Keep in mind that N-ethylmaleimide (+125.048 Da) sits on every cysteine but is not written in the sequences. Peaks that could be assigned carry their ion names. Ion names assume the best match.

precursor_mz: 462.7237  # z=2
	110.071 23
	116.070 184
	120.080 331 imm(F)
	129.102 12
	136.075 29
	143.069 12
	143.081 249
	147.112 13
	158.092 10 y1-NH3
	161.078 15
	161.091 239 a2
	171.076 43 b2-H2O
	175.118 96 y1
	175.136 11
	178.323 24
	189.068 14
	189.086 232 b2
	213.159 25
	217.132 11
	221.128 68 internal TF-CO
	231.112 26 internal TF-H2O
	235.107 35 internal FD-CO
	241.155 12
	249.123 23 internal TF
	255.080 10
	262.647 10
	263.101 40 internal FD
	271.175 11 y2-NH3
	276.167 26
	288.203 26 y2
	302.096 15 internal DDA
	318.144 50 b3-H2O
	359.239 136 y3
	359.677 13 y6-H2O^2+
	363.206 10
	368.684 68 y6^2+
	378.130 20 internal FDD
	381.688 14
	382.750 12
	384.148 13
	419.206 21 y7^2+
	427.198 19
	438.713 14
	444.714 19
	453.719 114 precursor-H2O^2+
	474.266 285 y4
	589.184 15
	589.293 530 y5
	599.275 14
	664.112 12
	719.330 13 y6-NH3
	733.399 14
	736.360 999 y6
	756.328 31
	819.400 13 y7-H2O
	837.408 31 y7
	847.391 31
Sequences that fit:
#1 STFDDAIR (confident)
Precursor mass error: -2.2 ppm
Bonds covered: 7 of 7
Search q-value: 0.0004

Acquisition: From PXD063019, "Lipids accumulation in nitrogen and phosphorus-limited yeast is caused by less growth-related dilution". Species listed for the study: Yarrowia lipolytica and Rhodotorula toruloides. Sample conditions: strain: IFO0880; material: cells; method: label-free data-dependent acquisition, Orbitrap Fusion Lumos. The protease used was trypsin. Spectra were acquired by HCD fragmentation.